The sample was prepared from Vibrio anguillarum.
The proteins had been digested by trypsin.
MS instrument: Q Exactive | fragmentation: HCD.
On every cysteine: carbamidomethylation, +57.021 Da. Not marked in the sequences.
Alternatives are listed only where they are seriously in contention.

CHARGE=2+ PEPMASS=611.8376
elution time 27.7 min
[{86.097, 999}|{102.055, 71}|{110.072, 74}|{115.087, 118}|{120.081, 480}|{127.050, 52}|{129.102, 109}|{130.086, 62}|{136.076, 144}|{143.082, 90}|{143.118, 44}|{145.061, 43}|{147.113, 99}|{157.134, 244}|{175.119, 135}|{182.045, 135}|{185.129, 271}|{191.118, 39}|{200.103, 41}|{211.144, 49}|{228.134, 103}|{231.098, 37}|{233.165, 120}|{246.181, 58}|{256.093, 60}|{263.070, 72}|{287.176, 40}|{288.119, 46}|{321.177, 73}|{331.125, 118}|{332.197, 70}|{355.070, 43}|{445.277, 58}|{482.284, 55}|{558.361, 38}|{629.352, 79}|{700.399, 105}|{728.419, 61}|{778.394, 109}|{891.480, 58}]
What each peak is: y1 = 147.113, y3 = 321.177, y7 = 778.394, y8 = 891.480, b2 = 185.129, b3 = 332.197, b4 = 445.277, y1-H2O = 129.102, y1-NH3 = 130.086, a2 = 157.134, imm. L/I = 86.097, imm. E = 102.055, imm. F = 120.081
Candidates:
1. IAFLTNELSSK: firm
Calculated monoisotopic mass: 1221.6605 Da
Precursor error: +0.1 ppm
Cleavages seen: 5 of 10
Protein match: Phosphoenolpyruvate carboxylase (ppc, A0AAW4BCB9)
Position in protein: 425-435
Protein's organism: Vibrio anguillarum
Neutral mass: 1221.661 Da